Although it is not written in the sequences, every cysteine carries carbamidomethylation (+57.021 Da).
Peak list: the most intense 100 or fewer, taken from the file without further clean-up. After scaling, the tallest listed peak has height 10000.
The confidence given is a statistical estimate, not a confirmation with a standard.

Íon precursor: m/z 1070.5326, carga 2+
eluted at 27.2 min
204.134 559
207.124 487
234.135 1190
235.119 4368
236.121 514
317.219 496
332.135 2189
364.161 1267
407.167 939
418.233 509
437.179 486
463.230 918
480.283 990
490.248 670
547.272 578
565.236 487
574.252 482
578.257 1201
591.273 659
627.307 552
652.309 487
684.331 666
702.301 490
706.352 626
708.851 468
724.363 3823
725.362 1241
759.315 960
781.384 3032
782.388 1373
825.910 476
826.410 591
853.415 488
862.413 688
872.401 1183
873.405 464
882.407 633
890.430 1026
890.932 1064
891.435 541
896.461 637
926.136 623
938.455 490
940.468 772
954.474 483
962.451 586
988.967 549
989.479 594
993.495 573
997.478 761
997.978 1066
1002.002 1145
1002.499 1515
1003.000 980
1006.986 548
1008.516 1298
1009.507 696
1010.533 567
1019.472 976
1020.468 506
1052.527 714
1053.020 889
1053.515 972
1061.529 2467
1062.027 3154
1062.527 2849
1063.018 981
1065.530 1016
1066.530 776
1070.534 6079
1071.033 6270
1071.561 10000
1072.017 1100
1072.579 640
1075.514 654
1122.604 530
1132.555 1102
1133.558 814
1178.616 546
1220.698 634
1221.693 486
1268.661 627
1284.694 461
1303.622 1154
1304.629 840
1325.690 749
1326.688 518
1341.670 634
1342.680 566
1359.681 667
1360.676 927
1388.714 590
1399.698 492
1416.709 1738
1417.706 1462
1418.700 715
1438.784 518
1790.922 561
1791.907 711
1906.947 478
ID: no peptide assigned

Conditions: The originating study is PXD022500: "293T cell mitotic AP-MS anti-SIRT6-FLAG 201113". Source species: Homo sapiens. Recorded for this sample: strain: HEK293T; material: cells; treatment: paclitaxel (mitotic arrest); time: mitosis; medium: DMEM with 10% fetal bovine serum; extract: anti-FLAG immunoprecipitation, in-gel digest. The digestion used trypsin. Measured on Q Exactive HF (HCD).